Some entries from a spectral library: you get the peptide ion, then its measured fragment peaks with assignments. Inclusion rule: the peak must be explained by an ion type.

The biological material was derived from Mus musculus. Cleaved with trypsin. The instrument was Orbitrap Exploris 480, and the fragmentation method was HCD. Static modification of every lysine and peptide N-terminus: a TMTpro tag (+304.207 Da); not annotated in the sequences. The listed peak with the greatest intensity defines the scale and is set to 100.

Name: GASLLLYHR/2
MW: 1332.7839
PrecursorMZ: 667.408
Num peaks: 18
136.076 18 imm. Y
158.093 10 y1-NH3
175.120 100 y1
295.153 16 y2-NH3
305.215 28 tag ion
312.179 16 y2
362.237 9 b1
433.276 16 b2
458.216 12 y3-NH3
475.244 11 y3
520.308 12 b3
588.329 6 y4
605.395 6 a4
633.393 23 b4
658.889 8 precursor-NH3^2
746.476 44 b5
859.562 21 b6
1022.622 11 b7
Match confidence: 0.90

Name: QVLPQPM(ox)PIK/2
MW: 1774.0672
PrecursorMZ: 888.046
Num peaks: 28
226.120 14 int PQ
245.097 13 int PM(ox)
305.215 12 tag ion
405.280 13 a1
433.275 69 b1
451.322 42 y1
453.280 4 y5^2
455.234 4 int PM(ox)PI
470.209 4 int PQPM(ox)
504.349 19 a2
532.344 76 b2
564.407 2 y2
565.834 2 y7^2
617.434 15 a3
645.428 100 b3
661.460 77 y3
742.481 5 b4
744.497 7 y4-CH4SO
841.550 73 y5-CH4SO
856.046 17 precursor-CH4SO^2
870.541 31 b5
905.549 30 y5
967.596 2 b6
1050.632 3 b7-CH4SO
1066.663 37 y7-CH4SO
1114.632 3 b7
1130.662 10 y7
1179.745 7 y8-CH4SO
Match confidence: 0.99

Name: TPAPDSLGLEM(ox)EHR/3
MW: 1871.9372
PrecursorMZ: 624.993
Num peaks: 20
158.094 11 y1-NH3
175.120 68 y1
282.111 17 int PDS-H2O
300.121 24 int PDS
305.217 11 tag ion
312.181 20 y2
406.265 65 b1
524.261 12 y4-CH4SO
546.361 22 a3
574.357 100 b3
653.305 15 y5-CH4SO
717.304 9 y5
766.390 12 y6-CH4SO
786.439 11 b5
823.412 45 y7-CH4SO
855.461 10 b6-H2O
873.472 15 b6
887.410 18 y7
936.497 6 y8-CH4SO
1023.529 8 y9-CH4SO
Match confidence: 0.99

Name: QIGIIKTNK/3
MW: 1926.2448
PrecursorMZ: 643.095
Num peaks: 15
305.217 100 tag ion
405.282 31 a1
433.277 81 b1
451.324 95 y1
546.362 21 b2
565.367 18 y2
603.383 39 b3
631.433 15 b6^2
647.447 18 int IKT
666.415 47 y3
691.461 17 y7^2
716.470 61 b4
748.004 23 y8^2
829.554 26 b5
1098.724 23 y4
Match confidence: 0.99

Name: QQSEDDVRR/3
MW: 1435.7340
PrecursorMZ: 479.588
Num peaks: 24
158.093 9 y1-NH3
175.120 89 y1
207.135 8 y3-NH3^2
215.649 100 y3^2
256.178 7 int VR
273.163 26 y4^2
305.215 23 tag ion
314.195 15 y2-NH3
330.676 5 y5^2
331.222 5 y2
413.264 20 y3-NH3
430.290 24 y3
433.275 42 b1
438.715 6 y7^2
494.230 6 y8-NH3^2
528.291 18 y4-NH3
545.318 14 y4
561.335 12 b2
643.317 23 y5-NH3
660.346 7 y5
772.361 11 y6-NH3
859.394 22 y7-NH3
987.454 16 y8-NH3
1007.466 12 b6
Match confidence: 0.99

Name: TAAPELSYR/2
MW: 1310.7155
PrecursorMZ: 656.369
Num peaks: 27
136.077 32 imm. Y
158.094 22 y1-NH3
175.120 87 y1
298.142 10 int APE
305.216 28 tag ion
321.158 19 y2-NH3
338.185 19 y2
340.189 23 int PEL
406.266 20 b1
408.190 15 y3-NH3
425.218 22 y3
427.222 11 int PELS
477.302 34 b2
520.347 13 a3
521.276 15 y4-NH3
538.302 77 y4
548.340 100 b3
647.369 17 precursor-H2O^2
746.441 10 a5
747.372 46 y6-NH3
764.399 44 y6
774.437 72 b5
835.437 17 y7
887.525 12 b6
906.475 32 y8
956.543 10 b7-H2O
974.557 9 b7
Match confidence: 0.99